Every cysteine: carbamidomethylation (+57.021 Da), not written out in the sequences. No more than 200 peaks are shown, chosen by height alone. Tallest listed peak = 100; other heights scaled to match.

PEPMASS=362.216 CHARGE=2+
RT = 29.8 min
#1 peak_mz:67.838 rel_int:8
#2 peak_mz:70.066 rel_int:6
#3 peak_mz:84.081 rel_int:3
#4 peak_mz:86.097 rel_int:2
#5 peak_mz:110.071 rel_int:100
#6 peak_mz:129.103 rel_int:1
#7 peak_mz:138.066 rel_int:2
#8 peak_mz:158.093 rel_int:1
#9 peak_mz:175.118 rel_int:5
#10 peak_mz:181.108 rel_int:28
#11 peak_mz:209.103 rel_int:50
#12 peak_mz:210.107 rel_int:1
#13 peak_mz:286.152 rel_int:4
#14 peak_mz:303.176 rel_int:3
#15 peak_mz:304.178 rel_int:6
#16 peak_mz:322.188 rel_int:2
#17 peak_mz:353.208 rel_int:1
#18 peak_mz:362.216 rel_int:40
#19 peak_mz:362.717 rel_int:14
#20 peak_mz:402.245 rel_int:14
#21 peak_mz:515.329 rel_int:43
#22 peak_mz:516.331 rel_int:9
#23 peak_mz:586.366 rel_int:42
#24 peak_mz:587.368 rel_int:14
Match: HAIVAGR
Confidence in the match: 99%
Mods: none; Chemical formula: C31H54N12O8; Calculated monoisotopic mass: 722.4188 Da; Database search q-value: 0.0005; Source protein: Thiazole synthase (thiG, Q88CS6); Position in protein: 239-245; Precursor neutral mass: 722.417 Da; Stretches of unproven order: A5-G6
Peak annotations:
  110.071 Imm-H
  209.103 b2+
  515.329 y5+
  586.366 y6+
  362.216 prec++
  181.108 a2+
  402.245 y4+
  587.368 y6+ M+1
  362.717 prec++ M+1
  516.331 y5+ M+1
  304.178 b3-H2O+
  175.118 y1+
  286.152 y3-NH3+
  303.176 y3+
  322.188 b3+
  86.097 Imm-L/I
  353.208 prec-H2O++
  158.093 y1-NH3+
  210.107 b2+ M+1

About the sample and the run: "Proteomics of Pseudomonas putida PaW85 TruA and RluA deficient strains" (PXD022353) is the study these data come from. The sample originates from Pseudomonas putida KT2440. Sample conditions: strain: PaW85 (KT2440 isogenic); material: whole cells; genotype: rluA deletion; medium: M9 glucose + casamino acids; time: mid-log phase. The protein sample was treated with trypsin for digestion. Spectra from LTQ Orbitrap XL.